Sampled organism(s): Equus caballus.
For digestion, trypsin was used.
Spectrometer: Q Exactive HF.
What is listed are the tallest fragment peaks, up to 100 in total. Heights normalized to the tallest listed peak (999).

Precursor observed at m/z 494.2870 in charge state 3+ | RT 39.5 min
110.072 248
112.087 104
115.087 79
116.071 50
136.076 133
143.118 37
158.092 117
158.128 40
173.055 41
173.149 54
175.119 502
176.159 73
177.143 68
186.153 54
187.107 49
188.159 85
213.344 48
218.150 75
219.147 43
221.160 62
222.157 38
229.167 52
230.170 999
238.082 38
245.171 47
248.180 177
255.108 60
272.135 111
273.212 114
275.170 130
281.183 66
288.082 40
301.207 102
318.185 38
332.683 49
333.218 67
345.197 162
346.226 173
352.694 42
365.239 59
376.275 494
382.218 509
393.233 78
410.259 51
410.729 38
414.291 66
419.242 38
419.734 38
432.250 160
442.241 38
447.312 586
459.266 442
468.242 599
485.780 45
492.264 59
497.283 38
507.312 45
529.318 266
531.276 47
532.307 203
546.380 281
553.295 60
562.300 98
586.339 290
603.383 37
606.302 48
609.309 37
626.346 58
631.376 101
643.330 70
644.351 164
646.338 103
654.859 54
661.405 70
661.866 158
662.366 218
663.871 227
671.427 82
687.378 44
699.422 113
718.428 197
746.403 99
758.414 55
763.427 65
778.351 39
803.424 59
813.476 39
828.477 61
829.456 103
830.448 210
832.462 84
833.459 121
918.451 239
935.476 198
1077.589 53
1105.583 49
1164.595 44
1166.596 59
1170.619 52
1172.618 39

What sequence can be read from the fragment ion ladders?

The neutral mass is 1479.839 Da for the 3+ precursor at m/z 494.2870.

From a start of water plus a proton (19.018), the y ions read from the C-terminal end:
y1 376.275: +357.257 = K(+229.16)
y2 447.312: +71.037 = A
y3 546.380: +99.068 = V
y4 661.405: +115.025 = D
y5 718.428: +57.023 = G
y6 833.459: +115.031 = D
Last y ion to MH+: 647.39 = a gap (residues unknown)

Reading the b ions from the N-terminus, with a proton (1.007) as the start:
b1 393.233: +392.226 = Y with the terminal +229.16
b? 763.427: +370.194 = a gap (residues unknown)
b? 935.476: +172.049 = a gap that could be D + G
b? 1105.583: +170.107 = a gap that could be A + V, or G + L/I
Gap between the last b ion and the whole peptide (MH+, less water): 357.25 = K(+229.16)

b 393.233 plus y 833.459 differs from the neutral mass plus two protons by 255.16 = a gap that could be R + V

Result: (tmt)-Y[gap 255.16]DGDVAK(tmt), incomplete where a mass is shown.

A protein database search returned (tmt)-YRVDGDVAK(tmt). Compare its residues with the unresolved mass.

255.16 = RV (calculated 255.170)
Whole peptide: calculated 1479.845 Da, measured 1479.839.

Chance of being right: 99%
What each peak is:
112.087  R-NH3 immonium
136.076  Y immonium
230.170  intact tag
275.170  b2++
288.082  internal DGD
365.239  a1
376.275  y1
382.218  b4++
393.233  b1
410.729  b5++
447.312  y2
468.242  b6++
532.307  b2-NH3
546.380  y3
553.295  b8++
631.376  b3-NH3
661.405  y4
718.428  y5
746.403  b4-NH3
763.427  b4
803.424  b5-NH3
833.459  y6
918.451  b6-NH3
935.476  b6
1077.589  a8
1105.583  b8